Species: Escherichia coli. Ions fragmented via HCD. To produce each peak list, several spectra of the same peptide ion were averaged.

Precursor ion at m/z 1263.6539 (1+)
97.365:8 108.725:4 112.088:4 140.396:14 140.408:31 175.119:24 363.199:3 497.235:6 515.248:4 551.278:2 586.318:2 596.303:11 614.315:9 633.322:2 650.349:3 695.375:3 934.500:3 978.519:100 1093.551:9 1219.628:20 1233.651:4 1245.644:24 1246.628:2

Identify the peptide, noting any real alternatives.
{"VADGATVVSTSTR": 0.99}

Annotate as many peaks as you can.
{"978.519": "y10", "1245.644": "parent-H2O", "175.119": "y1", "596.303": "b7-H2O", "1093.551": "y11", "614.315": "b7", "497.235": "b6-H2O", "112.088": "Imm-R-NH3", "515.248": "b6", "363.199": "y3", "695.375": "b8-H2O", "650.349": "y6", "633.322": "y6-NH3", "551.278": "y5", "1246.628": "parent-NH3", "586.318": "a7"}